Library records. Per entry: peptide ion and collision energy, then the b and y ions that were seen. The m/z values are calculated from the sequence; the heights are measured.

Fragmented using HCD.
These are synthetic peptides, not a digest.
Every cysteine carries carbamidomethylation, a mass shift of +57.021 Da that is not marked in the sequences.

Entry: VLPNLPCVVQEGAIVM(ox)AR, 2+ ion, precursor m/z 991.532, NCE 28
175.12	13	y1
213.16	21	b2
246.16	17	y2
310.21	5	b3
393.19	42	y3
424.26	95	b4
492.26	44	y4
537.34	143	b5
605.34	28	y5
634.39	8	b6
676.38	13	y6
723.37	229	y13^2
733.40	64	y7
779.91	81	y14^2
794.42	2	b7
836.93	5	y15^2
862.45	52	y8
885.46	999	y16^2
893.49	17	b8
942.00	42	y17^2
990.50	103	y9
992.56	14	b9
1089.57	87	y10
1120.62	3	b10
1188.64	21	y11
1249.66	6	b11
1348.67	24	y12
1377.72	11	b13
1445.72	405	y13
1558.81	15	y14
1672.85	6	y15
1769.90	9	y16

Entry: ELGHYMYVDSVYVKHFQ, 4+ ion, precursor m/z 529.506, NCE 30
147.08	353	y1
187.10	86	y4^3
243.13	21	b2
294.14	165	y2
329.69	23	y5^2
411.22	185	y6^2
431.20	220	y3
437.21	19	b4
460.75	150	y7^2
504.27	346	y8^2
559.30	243	y4
561.78	999	y9^2
562.27	639	b14^3
611.32	461	y10^2
624.96	89	y15^3
658.37	265	y5
692.85	216	y11^2
731.32	25	b6
758.37	34	y12^2
821.43	520	y6
839.90	44	y13^2
920.50	73	y7
1007.53	55	y8
1122.56	86	y9

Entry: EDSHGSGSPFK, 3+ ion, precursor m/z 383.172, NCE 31
147.11	666	y1
196.12	518	y3^2
239.64	45	y4^2
294.18	813	y2
379.14	17	b8^2
391.23	999	y3
408.70	152	y8^2
452.22	83	y9^2
478.27	115	y4
509.73	59	y10^2
526.19	18	b5
535.29	114	y5
622.32	55	y6
679.34	250	y7
757.27	17	b8

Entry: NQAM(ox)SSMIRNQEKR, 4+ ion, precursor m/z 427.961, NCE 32
175.12	999	y1
243.11	588	b2
303.21	862	y2
314.15	185	b3
315.19	65	y7^3
358.87	37	y8^3
387.88	48	y9^3
415.73	350	y6^2
416.89	92	y10^3
432.26	133	y3
465.90	273	y11^3
472.28	905	y7^2
537.80	394	y8^2
560.32	56	y4
581.31	300	y9^2
624.83	751	y10^2
674.36	149	y5
698.35	485	y11^2

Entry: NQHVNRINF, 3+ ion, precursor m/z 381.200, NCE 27
166.09	541	y1
243.11	29	b2
280.13	19	y2
375.19	41	b6^2
380.17	22	b3
381.72	999	y6^2
431.74	32	b7^2
450.25	45	y7^2
488.76	68	b8^2
549.31	23	y4
663.36	68	y5
762.43	39	y6

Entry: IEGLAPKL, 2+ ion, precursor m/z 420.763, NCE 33
132.10	15	y1
243.13	205	b2
260.20	158	y2
271.19	2	y5^2
300.16	142	b3
357.25	999	y3
364.22	3	y7^2
413.24	5	b4
428.29	189	y4
484.28	2	b5
541.37	18	y5
598.39	265	y6
709.42	49	b7
727.43	187	y7

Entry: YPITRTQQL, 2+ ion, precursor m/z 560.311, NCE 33
132.10	63	y1
260.16	78	y2
261.12	226	b2
374.21	26	b3
388.22	12	y3
430.73	28	b7^2
478.78	528	y8^2
494.76	48	b8^2
631.36	30	b5
645.37	91	y5
732.40	21	b6
746.42	955	y6
859.50	999	y7
956.55	660	y8
988.52	43	b8

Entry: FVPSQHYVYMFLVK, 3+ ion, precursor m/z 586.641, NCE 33
147.11	615	y1
246.18	560	y2
247.14	599	b2
359.27	221	y3
400.72	9	y6^2
506.33	209	y4
600.32	262	y9^2
637.37	183	y5
664.35	35	y10^2
707.86	326	y11^2
756.39	999	y12^2
800.44	438	y6
805.92	12	y13^2
899.51	318	y7
1062.57	301	y8
1199.63	180	y9
1252.58	8	b10
1327.69	19	y10
1414.72	22	y11

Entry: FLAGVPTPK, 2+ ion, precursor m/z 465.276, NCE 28
147.11	14	y1
221.64	2	y4^2
244.17	135	y2
261.16	240	b2
332.20	22	b3
345.21	8	y3
389.22	11	b4
391.74	12	y8^2
442.27	185	y4
488.29	9	b5
541.33	24	y5
598.36	193	y6
669.39	999	y7
782.48	103	y8

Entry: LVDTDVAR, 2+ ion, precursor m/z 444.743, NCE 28
175.12	19	y1
213.16	185	b2
246.16	12	y2
328.19	29	b3
345.22	65	y3
388.20	7	y7^2
429.23	4	b4
460.25	43	y4
544.26	4	b5
561.30	148	y5
676.33	999	y6
775.39	148	y7